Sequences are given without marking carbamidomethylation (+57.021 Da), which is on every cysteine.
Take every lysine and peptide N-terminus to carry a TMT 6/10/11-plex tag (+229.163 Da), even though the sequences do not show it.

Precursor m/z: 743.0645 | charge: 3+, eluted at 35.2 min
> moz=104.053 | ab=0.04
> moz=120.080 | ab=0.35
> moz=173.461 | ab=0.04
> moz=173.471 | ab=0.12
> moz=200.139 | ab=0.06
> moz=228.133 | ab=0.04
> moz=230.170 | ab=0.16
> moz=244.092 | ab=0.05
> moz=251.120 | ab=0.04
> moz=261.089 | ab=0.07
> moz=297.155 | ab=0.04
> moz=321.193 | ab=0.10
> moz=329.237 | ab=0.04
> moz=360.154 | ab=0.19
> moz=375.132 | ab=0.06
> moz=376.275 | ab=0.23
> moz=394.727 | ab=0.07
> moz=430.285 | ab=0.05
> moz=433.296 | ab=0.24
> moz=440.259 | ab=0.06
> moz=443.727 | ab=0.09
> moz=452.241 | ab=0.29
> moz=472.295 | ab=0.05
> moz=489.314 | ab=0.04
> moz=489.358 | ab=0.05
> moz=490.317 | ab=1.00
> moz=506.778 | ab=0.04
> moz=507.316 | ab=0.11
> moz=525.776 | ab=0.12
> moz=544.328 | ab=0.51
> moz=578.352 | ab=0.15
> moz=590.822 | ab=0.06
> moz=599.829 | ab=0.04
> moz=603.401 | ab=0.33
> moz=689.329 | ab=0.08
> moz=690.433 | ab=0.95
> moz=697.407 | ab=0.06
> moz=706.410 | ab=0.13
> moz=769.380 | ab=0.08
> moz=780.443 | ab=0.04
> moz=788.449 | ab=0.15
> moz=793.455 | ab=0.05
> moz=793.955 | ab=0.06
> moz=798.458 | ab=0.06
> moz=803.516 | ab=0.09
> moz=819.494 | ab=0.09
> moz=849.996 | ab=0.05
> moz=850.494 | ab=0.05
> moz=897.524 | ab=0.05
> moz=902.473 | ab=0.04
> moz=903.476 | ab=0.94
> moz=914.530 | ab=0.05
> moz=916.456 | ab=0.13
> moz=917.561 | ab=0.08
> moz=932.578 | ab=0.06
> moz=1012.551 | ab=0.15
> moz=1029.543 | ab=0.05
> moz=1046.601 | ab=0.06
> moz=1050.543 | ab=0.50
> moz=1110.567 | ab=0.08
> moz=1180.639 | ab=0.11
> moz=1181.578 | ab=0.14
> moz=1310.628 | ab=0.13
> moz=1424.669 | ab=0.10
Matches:
#1 VTNPFDFMENISLGGK (99%)
Formula: C95[13C]8H161N21[15N]2O29S
Calculated mass: 2226.1760 Da
Mass error: -2.0 ppm
Matched intensity: 69%
Cleavages seen: 14 of 15
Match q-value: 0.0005
From protein: ribonucleoside-diphosphate reductase (CTHT_0071060, G0SFJ5)
Taxon: Chaetomium thermophilum
Peak identities:
> moz=104.053 | ab=0.04 | ion=imm M
> moz=120.080 | ab=0.35 | ion=imm F
> moz=173.461 | ab=0.04 | ion=none
> moz=173.471 | ab=0.12 | ion=none
> moz=200.139 | ab=0.06 | ion=int(NI-CO)
> moz=228.133 | ab=0.04 | ion=int(NI)
> moz=230.170 | ab=0.16 | ion=tag ion
> moz=244.092 | ab=0.05 | ion=int(EN)
> moz=251.120 | ab=0.04 | ion=none
> moz=261.089 | ab=0.07 | ion=int(ME)
> moz=297.155 | ab=0.04 | ion=none
> moz=321.193 | ab=0.10 | ion=none
> moz=329.237 | ab=0.04 | ion=b1
> moz=360.154 | ab=0.19 | ion=int(PFD)
> moz=375.132 | ab=0.06 | ion=int(MEN)
> moz=376.275 | ab=0.23 | ion=y1
> moz=394.727 | ab=0.07 | ion=none
> moz=430.285 | ab=0.05 | ion=b2
> moz=433.296 | ab=0.24 | ion=y2
> moz=440.259 | ab=0.06 | ion=none
> moz=443.727 | ab=0.09 | ion=none
> moz=452.241 | ab=0.29 | ion=none
> moz=472.295 | ab=0.05 | ion=none
> moz=489.314 | ab=0.04 | ion=none
> moz=489.358 | ab=0.05 | ion=none
> moz=490.317 | ab=1.00 | ion=y3
> moz=506.778 | ab=0.04 | ion=none
> moz=507.316 | ab=0.11 | ion=none
> moz=525.776 | ab=0.12 | ion=none
> moz=544.328 | ab=0.51 | ion=b3
> moz=578.352 | ab=0.15 | ion=none
> moz=590.822 | ab=0.06 | ion=none
> moz=599.829 | ab=0.04 | ion=none
> moz=603.401 | ab=0.33 | ion=y4
> moz=689.329 | ab=0.08 | ion=none
> moz=690.433 | ab=0.95 | ion=y5
> moz=697.407 | ab=0.06 | ion=none
> moz=706.410 | ab=0.13 | ion=none
> moz=769.380 | ab=0.08 | ion=none
> moz=780.443 | ab=0.04 | ion=none
> moz=788.449 | ab=0.15 | ion=b5
> moz=793.455 | ab=0.05 | ion=none
> moz=793.955 | ab=0.06 | ion=none
> moz=798.458 | ab=0.06 | ion=none
> moz=803.516 | ab=0.09 | ion=y6
> moz=819.494 | ab=0.09 | ion=none
> moz=849.996 | ab=0.05 | ion=none
> moz=850.494 | ab=0.05 | ion=none
> moz=897.524 | ab=0.05 | ion=none
> moz=902.473 | ab=0.04 | ion=none
> moz=903.476 | ab=0.94 | ion=b6
> moz=914.530 | ab=0.05 | ion=none
> moz=916.456 | ab=0.13 | ion=none
> moz=917.561 | ab=0.08 | ion=y7
> moz=932.578 | ab=0.06 | ion=none
> moz=1012.551 | ab=0.15 | ion=none
> moz=1029.543 | ab=0.05 | ion=none
> moz=1046.601 | ab=0.06 | ion=y8
> moz=1050.543 | ab=0.50 | ion=b7
> moz=1110.567 | ab=0.08 | ion=none
> moz=1180.639 | ab=0.11 | ion=none
> moz=1181.578 | ab=0.14 | ion=b8
> moz=1310.628 | ab=0.13 | ion=b9
> moz=1424.669 | ab=0.10 | ion=b10
Probable second peptide in the scan: IEPGATVDVSVLLQAMK, charge 3, m/z 743.77; its peaks: b2 472.295, y2 507.316, y3 578.352, b5 697.407, y4 706.410, b6 798.458, y5 819.494, b7 897.524, y6 932.578, b8 1012.551

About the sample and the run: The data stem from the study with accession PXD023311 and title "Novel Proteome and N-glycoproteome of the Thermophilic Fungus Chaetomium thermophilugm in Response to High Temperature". Sample species: Thermochaetoides thermophila. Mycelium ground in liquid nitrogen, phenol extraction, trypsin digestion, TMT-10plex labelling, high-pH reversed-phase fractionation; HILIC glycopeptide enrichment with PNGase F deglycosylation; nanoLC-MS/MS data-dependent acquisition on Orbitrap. Sample conditions: strain: CGMCC 3.17990; material: mycelium; medium: CCM medium; time: 3 days growth; temperature: 30, 50 and 55 °C mixed in one TMT set; fraction: 16. The protease here was trypsin. Note that the data were acquired on Q Exactive Plus with HCD fragmentation.